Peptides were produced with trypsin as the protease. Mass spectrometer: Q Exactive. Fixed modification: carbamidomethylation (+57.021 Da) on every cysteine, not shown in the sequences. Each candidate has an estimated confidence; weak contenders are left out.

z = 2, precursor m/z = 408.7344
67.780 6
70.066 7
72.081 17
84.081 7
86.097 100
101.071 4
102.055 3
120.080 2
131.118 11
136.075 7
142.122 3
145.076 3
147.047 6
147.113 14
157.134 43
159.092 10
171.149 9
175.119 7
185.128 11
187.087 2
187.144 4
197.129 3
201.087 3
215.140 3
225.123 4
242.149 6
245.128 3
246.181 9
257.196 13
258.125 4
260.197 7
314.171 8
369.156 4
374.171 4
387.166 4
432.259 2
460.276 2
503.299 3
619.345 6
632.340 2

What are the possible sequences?
ALEAWVK
Match confidence: 0.95
Other possibilities: nothing close

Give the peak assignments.
  147.113 y1
  246.181 y2
  432.259 y3
  503.299 y4
  632.340 y5
  185.128 b2
  314.171 b3
  157.134 a2
  201.087 int. EA
  258.125 int. AW
  369.156 int. EAW-H2O
  387.166 int. EAW
  72.081 immonium V
  84.081 immonium K-NH3
  86.097 immonium L/I
  102.055 immonium E
  159.092 immonium W

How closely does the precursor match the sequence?
Theoretical m/z = 408.7343, thus error = +0.1 ppm.

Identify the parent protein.
30S ribosomal protein S9, chloroplastic (LOC112286209, A0A2K1K235, Physcomitrium patens), residues 84 to 90.

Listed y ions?
y1, y2, y3, y4 and y5.

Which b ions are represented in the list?
b2 and b3.